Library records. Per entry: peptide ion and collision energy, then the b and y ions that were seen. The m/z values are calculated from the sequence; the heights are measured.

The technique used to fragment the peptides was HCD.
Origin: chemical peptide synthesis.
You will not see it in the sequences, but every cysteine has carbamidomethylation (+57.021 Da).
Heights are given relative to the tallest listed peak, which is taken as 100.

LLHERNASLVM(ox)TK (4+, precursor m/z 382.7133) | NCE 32
```
	moz 147.1128, int 34, label y1
	moz 198.1016, int 2, label y3++
	moz 227.1754, int 11, label b2
	moz 247.6358, int 6, label y4++
	moz 248.1605, int 40, label y2
	moz 304.1778, int 4, label y5++
	moz 364.2343, int 13, label b3
	moz 382.2141, int 35, label b6++
	moz 383.2124, int 5, label y7++
	moz 395.1959, int 100, label y3
	moz 417.7327, int 62, label b7++
	moz 434.5592, int 2, label y11+++
	moz 440.2339, int 6, label y8++
	moz 461.2487, int 86, label b8++
	moz 493.2769, int 2, label b4
	moz 494.2643, int 39, label y4
	moz 517.7907, int 8, label b9++
	moz 582.8057, int 2, label y10++
	moz 607.3484, int 8, label y5
	moz 649.3780, int 1, label b5
	moz 651.3351, int 2, label y11++
	moz 763.4210, int 8, label b6
	moz 834.4581, int 8, label b7
	moz 921.4901, int 36, label b8
	moz 1034.5741, int 5, label b9
	moz 1035.5615, int 2, label y9
```

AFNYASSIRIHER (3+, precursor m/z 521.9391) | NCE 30
```
	moz 175.1190, int 5, label y1
	moz 219.1128, int 8, label b2
	moz 333.1557, int 4, label b3
	moz 455.7645, int 2, label y7++
	moz 499.2805, int 13, label y8++
	moz 534.7991, int 26, label y9++
	moz 616.3307, int 35, label y10++
	moz 673.3522, int 100, label y11++
	moz 746.8864, int 8, label y12++
```

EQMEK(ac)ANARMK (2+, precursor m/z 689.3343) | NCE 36
```
	moz 147.1128, int 8, label y1
	moz 258.1085, int 26, label b2
	moz 278.1533, int 6, label y2
	moz 389.1489, int 5, label b3
	moz 434.2544, int 13, label y3
	moz 505.2915, int 19, label y4
	moz 619.3344, int 55, label y5
	moz 690.3716, int 100, label y6
	moz 860.4771, int 56, label y7
	moz 989.5197, int 56, label y8
	moz 1120.5602, int 53, label y9
```

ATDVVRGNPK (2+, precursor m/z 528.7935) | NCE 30
```
	moz 147.1128, int 26, label y1
	moz 173.0921, int 43, label b2
	moz 244.1656, int 70, label y2
	moz 288.1190, int 43, label b3
	moz 385.2376, int 52, label y7++
	moz 387.1874, int 9, label b4
	moz 442.7511, int 34, label y8++
	moz 455.7407, int 17, label b9++
	moz 571.3311, int 9, label y5
	moz 670.3995, int 37, label y6
	moz 769.4679, int 21, label y7
	moz 813.4213, int 100, label b8
	moz 884.4948, int 71, label y8
	moz 910.4741, int 9, label b9
```

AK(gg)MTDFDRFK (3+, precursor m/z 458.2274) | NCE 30
```
	moz 147.1128, int 10, label y1
	moz 225.6448, int 7, label y3++
	moz 294.1812, int 2, label y2
	moz 314.1823, int 7, label b2
	moz 356.6925, int 45, label y5++
	moz 414.2060, int 8, label y6++
	moz 445.2228, int 6, label b3
	moz 450.2823, int 14, label y3
	moz 464.7298, int 31, label y7++
	moz 530.2501, int 100, label y8++
	moz 540.2505, int 2, label b8++
	moz 565.3093, int 22, label y4
	moz 651.3190, int 12, label y9++
	moz 661.2974, int 5, label b5
	moz 712.3777, int 23, label y5
	moz 827.4046, int 30, label y6
	moz 928.4523, int 30, label y7
	moz 1059.4928, int 12, label y8
```